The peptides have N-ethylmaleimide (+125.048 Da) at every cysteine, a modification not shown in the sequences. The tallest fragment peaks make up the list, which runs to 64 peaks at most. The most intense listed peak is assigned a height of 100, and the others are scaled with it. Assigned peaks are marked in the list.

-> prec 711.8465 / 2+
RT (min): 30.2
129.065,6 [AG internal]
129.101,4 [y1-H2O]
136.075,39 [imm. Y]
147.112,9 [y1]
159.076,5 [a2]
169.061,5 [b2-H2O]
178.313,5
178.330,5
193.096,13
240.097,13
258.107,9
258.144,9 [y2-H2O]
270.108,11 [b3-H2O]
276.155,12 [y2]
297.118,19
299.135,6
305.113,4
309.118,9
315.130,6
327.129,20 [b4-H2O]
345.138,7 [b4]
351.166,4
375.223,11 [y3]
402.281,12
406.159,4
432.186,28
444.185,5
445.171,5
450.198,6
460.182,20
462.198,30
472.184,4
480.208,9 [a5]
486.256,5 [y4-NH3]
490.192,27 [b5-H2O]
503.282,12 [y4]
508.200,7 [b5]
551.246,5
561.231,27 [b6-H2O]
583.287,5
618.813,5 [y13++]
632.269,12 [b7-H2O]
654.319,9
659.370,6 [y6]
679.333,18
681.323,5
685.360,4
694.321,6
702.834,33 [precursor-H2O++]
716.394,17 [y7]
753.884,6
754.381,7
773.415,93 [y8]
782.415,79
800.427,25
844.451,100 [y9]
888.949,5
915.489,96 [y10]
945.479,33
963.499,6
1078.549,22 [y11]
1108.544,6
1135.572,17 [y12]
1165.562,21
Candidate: EGTGYAAGGGVQVEK, 99%
Precursor mass error: -0.2 ppm; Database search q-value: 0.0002; Neutral mass: 1421.678 Da; Order taken from the database: E1-G2, G10-V11

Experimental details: Organisms in this study: Yarrowia lipolytica and Rhodotorula toruloides. Experimental condition: strain: IFO0880; material: cells; method: label-free data-dependent acquisition, Orbitrap Fusion Lumos. Digestion: trypsin. How were the ions fragmented? By HCD.